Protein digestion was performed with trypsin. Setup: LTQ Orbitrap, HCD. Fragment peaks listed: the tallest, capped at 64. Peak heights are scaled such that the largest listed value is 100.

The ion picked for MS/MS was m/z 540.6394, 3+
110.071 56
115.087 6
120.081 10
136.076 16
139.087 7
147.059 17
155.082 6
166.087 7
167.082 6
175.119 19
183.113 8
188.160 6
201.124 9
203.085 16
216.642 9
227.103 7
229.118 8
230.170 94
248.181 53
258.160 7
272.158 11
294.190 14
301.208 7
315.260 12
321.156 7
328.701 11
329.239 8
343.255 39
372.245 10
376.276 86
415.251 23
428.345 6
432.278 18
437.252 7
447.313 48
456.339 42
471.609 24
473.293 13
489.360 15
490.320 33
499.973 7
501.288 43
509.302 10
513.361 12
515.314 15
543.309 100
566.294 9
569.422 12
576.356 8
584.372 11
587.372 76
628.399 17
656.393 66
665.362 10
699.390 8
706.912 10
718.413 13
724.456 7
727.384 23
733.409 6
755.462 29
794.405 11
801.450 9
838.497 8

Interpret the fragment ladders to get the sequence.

The precursor is at m/z 540.6394, its charge is 3+, and its neutral mass is 1618.896 Da.

y ions read from the C-terminal end; the starting point is water plus a proton (19.018):
y1 376.276: +357.258 = K(+229.16)
y2 490.320: +114.044 = N
y3 587.372: +97.052 = P
y4 718.413: +131.041 = M
Last y ion to MH+: 901.49 = a stretch that the mass alone does not identify

b series read N-terminus first; origin at a proton (1.007):
b2 415.251: +414.244 = maybe A + N, or G + Q, after taking off the terminal +229.16; order not shown
b3 543.309: +128.058 = Q
b4 656.393: +113.084 = L/I
b5 755.462: +99.069 = V

b 755.462 plus y 718.413 differs from the neutral mass plus two protons by 147.04 = M(+15.99)

That gives [gap 414.244]QLVM[+15.9949]MPNK[+229.1629]; these steps do not settle the rest. L = Leu or Ile.

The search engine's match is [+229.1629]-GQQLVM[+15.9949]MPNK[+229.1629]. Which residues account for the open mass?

- [+229.1629]-GQ: calculated 414.243, observed 414.244
The whole peptide comes to 1618.894 Da, against 1618.896 measured.

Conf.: highly likely
Peak annotations: {"whole tag": 230.170, "y3^2+": 294.190, "y1": 376.276, "b2": 415.251, "y2-NH3": 473.293, "y2": 490.320, "a3": 515.314, "b3": 543.309, "y3": 587.372, "a4": 628.399, "b4": 656.393, "y4": 718.413, "b5": 755.462, "y5-CH4SO": 801.450, "b6-CH4SO": 838.497}